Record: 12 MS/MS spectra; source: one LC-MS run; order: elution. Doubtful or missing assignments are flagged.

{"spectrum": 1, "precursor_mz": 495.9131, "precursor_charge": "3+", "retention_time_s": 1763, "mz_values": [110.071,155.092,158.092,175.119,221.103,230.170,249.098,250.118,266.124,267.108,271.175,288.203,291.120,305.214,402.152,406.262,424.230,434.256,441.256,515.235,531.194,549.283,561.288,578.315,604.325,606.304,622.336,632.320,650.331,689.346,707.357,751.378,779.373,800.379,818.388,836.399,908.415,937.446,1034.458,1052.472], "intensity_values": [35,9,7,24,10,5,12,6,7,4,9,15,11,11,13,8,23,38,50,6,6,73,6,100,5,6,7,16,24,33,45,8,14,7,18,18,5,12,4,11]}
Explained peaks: {"110.07": "imm(H)", "158.09": "y1-NH3+", "175.12": "y1+", "249.10": "EH-H2O internal", "267.11": "EH internal", "271.18": "y2-NH3+", "288.20": "y2+", "291.12": "HH(+15.99) internal", "305.21": "intact tag", "406.26": "a1+", "424.23": "y3-NH3+", "434.26": "b1+", "441.26": "y3+", "549.28": "b2+", "561.29": "y4-NH3+", "578.32": "y4+", "622.34": "a3+", "632.32": "b3-H2O+", "650.33": "b3+", "689.35": "y5-H2O+", "707.36": "y5+", "751.38": "a4+", "779.37": "b4+", "818.39": "y6-H2O+", "836.40": "y6+", "908.42": "b5+", "937.45": "y7+", "1034.46": "y8-H2O+", "1052.47": "y8+"}
Proposed peptide: (+304.21)-EDTEEHH(+15.99)LR
Probability: 0.75
Alternative assignments: anything else (prob. 0.25)

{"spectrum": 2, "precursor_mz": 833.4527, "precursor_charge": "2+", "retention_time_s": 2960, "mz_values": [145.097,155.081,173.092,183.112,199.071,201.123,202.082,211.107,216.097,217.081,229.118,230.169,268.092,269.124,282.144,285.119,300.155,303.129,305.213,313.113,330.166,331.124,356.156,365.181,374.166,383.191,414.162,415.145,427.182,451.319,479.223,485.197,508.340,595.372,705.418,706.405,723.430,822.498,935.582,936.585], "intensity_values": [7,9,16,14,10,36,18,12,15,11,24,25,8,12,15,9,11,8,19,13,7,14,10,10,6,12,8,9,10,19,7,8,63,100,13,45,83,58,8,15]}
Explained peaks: {"145.10": "AT-CO internal", "155.08": "AT-H2O internal", "173.09": "AT internal", "199.07": "SE-H2O internal", "201.12": "a2+", "202.08": "NS internal", "211.11": "b2-H2O+", "216.10": "TN internal", "217.08": "SE internal", "229.12": "b2+", "282.14": "b3-H2O+", "285.12": "TNS-H2O internal", "300.16": "b3+", "303.13": "TNS internal", "305.21": "intact tag", "313.11": "NSE-H2O internal", "330.17": "SEL internal", "331.12": "NSE internal", "374.17": "ATNS internal", "383.19": "b4-H2O+", "451.32": "y1+", "508.34": "y2+", "595.37": "y3+", "705.42": "y4-H2O+", "706.41": "y4-NH3+", "723.43": "y4+", "822.50": "y5+", "935.58": "y6+"}
Proposed peptide: EVATNSELVQSGK(+304.21)
Probability: 0.99

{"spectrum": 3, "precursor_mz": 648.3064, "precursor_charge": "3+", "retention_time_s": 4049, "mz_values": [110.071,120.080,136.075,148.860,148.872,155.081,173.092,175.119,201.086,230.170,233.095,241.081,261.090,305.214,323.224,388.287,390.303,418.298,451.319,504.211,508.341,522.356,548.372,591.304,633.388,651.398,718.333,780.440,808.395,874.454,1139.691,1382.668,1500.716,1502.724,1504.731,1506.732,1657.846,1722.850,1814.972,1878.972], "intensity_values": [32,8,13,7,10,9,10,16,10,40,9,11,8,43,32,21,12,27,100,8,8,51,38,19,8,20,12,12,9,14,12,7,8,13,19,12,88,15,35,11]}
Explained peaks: {"233.10": "a2+", "261.09": "b2+", "305.21": "intact tag", "451.32": "y1+", "504.21": "C(+57.02)LET internal", "522.36": "y2+", "633.39": "y3-H2O+", "651.40": "y3+", "780.44": "y4+"}
Proposed peptide: MEDGVGC(+57.02)LETAEEAK(+304.21)
Probability: 0.90

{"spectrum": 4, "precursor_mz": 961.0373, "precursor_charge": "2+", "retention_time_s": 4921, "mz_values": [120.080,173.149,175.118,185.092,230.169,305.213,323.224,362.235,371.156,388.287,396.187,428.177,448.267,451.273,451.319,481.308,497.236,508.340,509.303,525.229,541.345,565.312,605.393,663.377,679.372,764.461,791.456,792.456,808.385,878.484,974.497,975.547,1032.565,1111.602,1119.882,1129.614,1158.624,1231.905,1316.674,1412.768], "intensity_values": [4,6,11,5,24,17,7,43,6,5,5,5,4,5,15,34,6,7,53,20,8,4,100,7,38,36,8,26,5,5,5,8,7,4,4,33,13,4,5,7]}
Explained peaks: {"120.08": "imm(F)", "185.09": "PS internal", "305.21": "intact tag", "362.24": "b1+", "371.16": "PSGE internal", "396.19": "PGPSG internal", "451.32": "y1+", "481.31": "a2+", "508.34": "y2+", "509.30": "b2+", "525.23": "PGPSGE internal", "565.31": "y9++", "605.39": "y3+", "679.37": "b4+", "764.46": "a5+", "791.46": "y5+", "792.46": "b5+", "878.48": "y6+", "975.55": "y7+", "1032.57": "y8+", "1111.60": "y9-H2O+", "1129.61": "y9+", "1316.67": "b11+", "1412.77": "y12+"}
Proposed peptide: (+304.21)-GFP(+15.99)GLPGPSGEPGK(+304.21)
Probability: 0.75
Alternative assignments: anything else (prob. 0.25)

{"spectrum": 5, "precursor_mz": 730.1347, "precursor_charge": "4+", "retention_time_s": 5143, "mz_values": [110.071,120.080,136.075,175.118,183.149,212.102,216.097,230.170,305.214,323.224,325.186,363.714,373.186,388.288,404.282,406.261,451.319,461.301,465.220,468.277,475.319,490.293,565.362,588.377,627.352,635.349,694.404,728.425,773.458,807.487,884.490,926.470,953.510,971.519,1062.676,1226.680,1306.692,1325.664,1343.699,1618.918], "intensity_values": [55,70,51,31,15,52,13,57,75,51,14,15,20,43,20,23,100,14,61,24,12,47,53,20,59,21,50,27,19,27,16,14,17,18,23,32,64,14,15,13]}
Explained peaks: {"120.08": "imm(F)", "136.08": "imm(Y)", "305.21": "intact tag", "325.19": "PNI internal", "373.19": "GFAP internal", "451.32": "y1+", "565.36": "y2+", "694.40": "y3+", "807.49": "y4+", "1325.66": "b10+"}
Proposed peptide: YGK(+304.21)DATNVGDEGGFAPNILENK(+304.21)
Probability: 0.60
Alternative assignments: anything else (prob. 0.40)

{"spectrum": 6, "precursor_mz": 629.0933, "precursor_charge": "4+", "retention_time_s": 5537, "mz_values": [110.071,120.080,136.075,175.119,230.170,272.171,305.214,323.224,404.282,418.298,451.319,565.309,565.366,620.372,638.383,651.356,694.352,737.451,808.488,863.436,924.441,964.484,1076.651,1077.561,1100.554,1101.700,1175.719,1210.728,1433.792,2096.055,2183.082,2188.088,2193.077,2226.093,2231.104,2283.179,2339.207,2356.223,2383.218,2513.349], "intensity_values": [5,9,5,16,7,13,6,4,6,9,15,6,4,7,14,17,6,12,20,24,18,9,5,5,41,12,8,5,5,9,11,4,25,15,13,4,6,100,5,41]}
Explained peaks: {"120.08": "imm(F)", "136.08": "imm(Y)", "175.12": "y1+", "305.21": "intact tag", "418.30": "b1+", "565.31": "y4+", "565.37": "b2+", "694.35": "y5+", "924.44": "y7+", "2096.06": "y15+", "2513.35": "parent+"}
Proposed peptide: (+304.21)-IFVGGIK(+304.21)EDTEEYNLR plus a sodium ion in place of a proton (+21.982 Da), site not determined
Probability: 0.40
Alternative assignments: anything else (prob. 0.60)

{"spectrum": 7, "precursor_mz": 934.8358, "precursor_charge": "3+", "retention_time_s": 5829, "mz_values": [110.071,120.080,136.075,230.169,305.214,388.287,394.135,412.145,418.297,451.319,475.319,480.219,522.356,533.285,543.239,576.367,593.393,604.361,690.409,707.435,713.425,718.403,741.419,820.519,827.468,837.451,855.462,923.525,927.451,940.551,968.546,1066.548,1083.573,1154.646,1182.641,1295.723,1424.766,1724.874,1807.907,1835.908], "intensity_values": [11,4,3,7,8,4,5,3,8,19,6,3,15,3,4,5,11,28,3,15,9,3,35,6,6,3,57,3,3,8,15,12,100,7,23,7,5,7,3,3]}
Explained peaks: {"110.07": "imm(H)", "120.08": "imm(F)", "305.21": "intact tag", "412.15": "GNEQ(-17.03) internal", "418.30": "b1+", "451.32": "y1+", "475.32": "b2+", "480.22": "HNID internal", "522.36": "y2+", "533.29": "b7-H2O++", "576.37": "a3+", "593.39": "y3+", "604.36": "b3+", "690.41": "y4-NH3+", "707.44": "y4+", "713.43": "a4+", "741.42": "b4+", "820.52": "y5+", "827.47": "a5+", "837.45": "b5-H2O+", "855.46": "b5+", "940.55": "a6+", "968.55": "b6+", "1066.55": "b7-NH3+", "1083.57": "b7+", "1154.65": "a8+", "1182.64": "b8+", "1295.72": "b9+", "1424.77": "b10+", "1724.87": "b13+", "1807.91": "a14+", "1835.91": "b14+"}
Proposed peptide: (+304.21)-LGEHNIDVLEGNEQ(-17.03)FINAAK(+304.21)
Probability: 0.65
Alternative assignments: (+304.21)-LGEHNIDVLEGN(-17.03)EQFINAAK(+304.21) (prob. 0.10); anything else (prob. 0.25)

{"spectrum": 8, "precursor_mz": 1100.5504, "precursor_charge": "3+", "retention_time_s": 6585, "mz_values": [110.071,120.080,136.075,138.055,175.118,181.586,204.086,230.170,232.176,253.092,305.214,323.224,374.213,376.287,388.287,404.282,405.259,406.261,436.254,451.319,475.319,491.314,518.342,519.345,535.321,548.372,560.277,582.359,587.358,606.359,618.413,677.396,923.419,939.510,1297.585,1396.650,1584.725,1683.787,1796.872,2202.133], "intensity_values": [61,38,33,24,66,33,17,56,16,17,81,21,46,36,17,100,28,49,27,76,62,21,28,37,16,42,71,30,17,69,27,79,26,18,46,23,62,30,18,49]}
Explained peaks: {"110.07": "imm(H)", "136.08": "imm(Y)", "305.21": "intact tag", "376.29": "a1+", "404.28": "b1+", "451.32": "y1+", "475.32": "b2+", "582.36": "y2+", "606.36": "b3+", "677.40": "b4+", "939.51": "y5+"}
Proposed peptide: (+304.21)-VAMAPDGN(+0.98)GGLYC(+57.02)ALADHQILEDMK(+304.21) at M+1
Probability: 0.85
Alternative assignments: anything else (prob. 0.15)

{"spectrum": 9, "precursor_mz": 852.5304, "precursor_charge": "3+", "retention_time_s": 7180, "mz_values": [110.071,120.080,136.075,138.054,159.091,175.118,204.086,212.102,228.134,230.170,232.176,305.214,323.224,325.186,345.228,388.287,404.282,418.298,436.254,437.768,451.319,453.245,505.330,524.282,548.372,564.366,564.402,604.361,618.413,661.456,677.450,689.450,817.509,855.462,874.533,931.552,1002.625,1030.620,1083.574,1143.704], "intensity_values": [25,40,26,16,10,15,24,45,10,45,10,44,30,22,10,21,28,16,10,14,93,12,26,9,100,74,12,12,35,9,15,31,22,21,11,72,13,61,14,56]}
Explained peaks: {"212.10": "PN internal", "228.13": "NI internal", "305.21": "intact tag", "325.19": "LPN internal", "404.28": "b1+", "451.32": "y1+", "453.25": "PNIQ internal", "505.33": "b2+", "524.28": "PNIQA internal", "564.37": "y2+", "618.41": "b3+", "661.46": "a4+", "677.45": "y3+", "689.45": "b4+", "817.51": "b5+", "874.53": "b6+", "931.55": "b7+", "1002.63": "a8+", "1030.62": "b8+", "1143.70": "b9+"}
Proposed peptide: (+304.21)-VTIAQGGVLPNIQAVLLP(+15.99)K(+304.21)
Probability: 0.45
Alternative assignments: (+304.21)-VTIAQGGVLP(+15.99)NIQAVLLPK(+304.21) (prob. 0.25); anything else (prob. 0.30)

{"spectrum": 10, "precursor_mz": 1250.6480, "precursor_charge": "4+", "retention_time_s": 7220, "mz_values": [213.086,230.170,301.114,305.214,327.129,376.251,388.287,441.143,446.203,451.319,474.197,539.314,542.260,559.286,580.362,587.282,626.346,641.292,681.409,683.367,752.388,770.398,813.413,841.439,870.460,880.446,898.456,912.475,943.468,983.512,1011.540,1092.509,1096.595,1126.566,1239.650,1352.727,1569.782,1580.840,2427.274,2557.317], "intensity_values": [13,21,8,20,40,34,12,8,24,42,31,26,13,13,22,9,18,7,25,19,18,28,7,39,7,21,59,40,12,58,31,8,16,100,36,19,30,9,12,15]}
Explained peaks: {"213.09": "PD internal", "301.11": "DQG internal", "305.21": "intact tag", "327.13": "PDN internal", "376.25": "b1+", "451.32": "y1+", "474.20": "PDNF internal", "539.31": "b2+", "580.36": "y2+", "587.28": "PDNFI internal", "626.35": "b3+", "681.41": "y3+", "683.37": "b4+", "752.39": "b5-H2O+", "770.40": "b5+", "841.44": "y4+", "870.46": "a6+", "880.45": "b6-H2O+", "898.46": "b6+", "912.48": "y5+", "983.51": "y6+", "1011.54": "b7+", "1096.60": "y7+", "1126.57": "b8+", "1239.65": "b9+", "1352.73": "b10+", "1569.78": "y11+", "1580.84": "b12+", "2557.32": "b18+"}
Proposed peptide: (+304.21)-AYSGSQIDILIDQGK(+304.21)DDEFLSN(+0.98)GQLLPDNFIAAC(+57.02)TEK(+304.21)
Probability: 0.85
Alternative assignments: anything else (prob. 0.15)

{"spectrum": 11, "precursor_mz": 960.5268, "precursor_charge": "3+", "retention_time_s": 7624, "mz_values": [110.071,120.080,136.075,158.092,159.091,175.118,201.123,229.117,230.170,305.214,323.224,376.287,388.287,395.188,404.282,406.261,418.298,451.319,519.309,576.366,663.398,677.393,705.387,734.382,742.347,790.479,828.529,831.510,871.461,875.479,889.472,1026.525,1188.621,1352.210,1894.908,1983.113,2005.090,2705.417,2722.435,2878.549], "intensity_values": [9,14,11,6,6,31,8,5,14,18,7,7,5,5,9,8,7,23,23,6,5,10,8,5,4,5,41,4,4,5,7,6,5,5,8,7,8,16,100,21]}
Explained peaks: {"158.09": "y1-NH3+", "175.12": "y1+", "305.21": "intact tag", "406.26": "b1+", "576.37": "b3+", "663.40": "b4+", "828.53": "y8+", "875.48": "b6+", "2005.09": "y19+"}
Proposed peptide: (+304.21)-TVASPDVTVEAAVEQIDIGGVTLLR + a sodium ion in place of a proton (+21.982 Da) (site open)
Probability: 0.40
Alternative assignments: anything else (prob. 0.60)

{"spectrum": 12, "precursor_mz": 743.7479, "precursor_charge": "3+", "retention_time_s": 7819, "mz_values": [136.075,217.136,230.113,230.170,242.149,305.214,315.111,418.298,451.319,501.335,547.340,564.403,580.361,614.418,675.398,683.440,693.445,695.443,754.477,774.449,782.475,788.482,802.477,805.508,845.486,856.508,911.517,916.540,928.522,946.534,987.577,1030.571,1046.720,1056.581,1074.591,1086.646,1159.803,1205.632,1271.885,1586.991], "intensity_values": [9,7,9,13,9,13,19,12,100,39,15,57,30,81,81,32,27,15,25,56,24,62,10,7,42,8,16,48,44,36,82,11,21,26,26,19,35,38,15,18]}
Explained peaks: {"230.11": "TQ internal", "305.21": "intact tag", "451.32": "y1+", "501.34": "b2+", "564.40": "y2+", "614.42": "b3+", "695.44": "y3+", "774.45": "b4+", "782.48": "y4+", "845.49": "b5+", "911.52": "y5+", "928.52": "b6-H2O+", "946.53": "b6+", "1056.58": "b7-H2O+", "1074.59": "b7+", "1205.63": "b8+"}
Proposed peptide: (+304.21)-PVIC(+57.02)ATQMLESMIK(+304.21)
Probability: 0.99

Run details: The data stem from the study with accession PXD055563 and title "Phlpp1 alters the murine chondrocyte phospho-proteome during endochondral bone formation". The sample was taken from Mus musculus. The sample: material: chondrocytes; extract: total protein (unenriched); fraction: 12. The protease here was trypsin. For these measurements the instrument was Orbitrap Fusion Lumos.